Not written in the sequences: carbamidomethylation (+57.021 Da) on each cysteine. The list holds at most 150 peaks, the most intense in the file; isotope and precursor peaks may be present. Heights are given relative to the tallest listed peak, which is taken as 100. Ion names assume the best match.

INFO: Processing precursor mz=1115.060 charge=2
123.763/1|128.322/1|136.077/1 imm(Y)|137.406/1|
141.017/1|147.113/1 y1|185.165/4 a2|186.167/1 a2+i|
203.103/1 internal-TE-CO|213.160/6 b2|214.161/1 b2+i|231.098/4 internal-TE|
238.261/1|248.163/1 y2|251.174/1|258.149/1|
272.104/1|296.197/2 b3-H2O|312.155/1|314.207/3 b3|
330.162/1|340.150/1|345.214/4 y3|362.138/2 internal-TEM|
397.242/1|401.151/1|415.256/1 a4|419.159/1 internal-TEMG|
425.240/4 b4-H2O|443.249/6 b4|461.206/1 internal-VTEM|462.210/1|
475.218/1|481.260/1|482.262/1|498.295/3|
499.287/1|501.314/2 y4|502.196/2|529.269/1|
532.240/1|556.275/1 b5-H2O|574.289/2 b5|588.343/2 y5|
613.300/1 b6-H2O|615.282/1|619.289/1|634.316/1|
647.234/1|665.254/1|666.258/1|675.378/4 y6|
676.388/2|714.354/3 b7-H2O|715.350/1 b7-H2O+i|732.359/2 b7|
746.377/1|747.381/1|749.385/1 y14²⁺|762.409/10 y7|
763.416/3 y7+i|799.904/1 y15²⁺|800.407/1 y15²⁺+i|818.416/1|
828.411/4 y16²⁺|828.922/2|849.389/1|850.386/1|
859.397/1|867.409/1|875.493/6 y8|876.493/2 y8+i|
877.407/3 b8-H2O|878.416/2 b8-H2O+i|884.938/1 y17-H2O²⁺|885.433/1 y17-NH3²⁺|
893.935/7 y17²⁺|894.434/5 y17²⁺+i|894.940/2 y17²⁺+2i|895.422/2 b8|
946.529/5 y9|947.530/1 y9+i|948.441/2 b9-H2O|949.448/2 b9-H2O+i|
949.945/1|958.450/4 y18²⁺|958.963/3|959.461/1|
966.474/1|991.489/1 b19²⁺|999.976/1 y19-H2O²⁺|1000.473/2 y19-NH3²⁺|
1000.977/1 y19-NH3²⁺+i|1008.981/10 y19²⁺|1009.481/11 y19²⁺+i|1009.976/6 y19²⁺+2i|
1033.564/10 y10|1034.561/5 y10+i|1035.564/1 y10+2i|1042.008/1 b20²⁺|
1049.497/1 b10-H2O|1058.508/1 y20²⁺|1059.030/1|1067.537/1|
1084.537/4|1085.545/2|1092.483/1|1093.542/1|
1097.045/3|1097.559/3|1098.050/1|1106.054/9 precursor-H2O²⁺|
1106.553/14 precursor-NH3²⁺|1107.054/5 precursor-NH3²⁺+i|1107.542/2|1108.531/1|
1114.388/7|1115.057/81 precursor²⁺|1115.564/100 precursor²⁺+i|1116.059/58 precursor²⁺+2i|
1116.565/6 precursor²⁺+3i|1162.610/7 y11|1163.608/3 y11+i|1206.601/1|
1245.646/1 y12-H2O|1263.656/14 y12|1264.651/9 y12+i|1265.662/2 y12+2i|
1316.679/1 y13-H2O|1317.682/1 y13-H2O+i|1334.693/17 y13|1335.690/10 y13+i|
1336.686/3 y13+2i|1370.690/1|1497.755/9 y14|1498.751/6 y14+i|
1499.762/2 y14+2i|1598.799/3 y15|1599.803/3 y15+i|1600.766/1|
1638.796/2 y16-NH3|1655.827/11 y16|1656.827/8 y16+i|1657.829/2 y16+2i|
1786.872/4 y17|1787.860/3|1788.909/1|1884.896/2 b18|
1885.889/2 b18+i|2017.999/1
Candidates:
#1 LVTEMGTYATQ(deam)SALSSSRPTK - 99%
Modifications: deamidation on Q11
Molecular formula: C94H157N25O35S
Share of listed intensity explained: 90%
Organism: Homo sapiens
Measured neutral mass: 2228.105 Da
Stretches of unproven order: none

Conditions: In terms of species, the sample is from Homo sapiens. Enzyme: trypsin. Fragmented by HCD.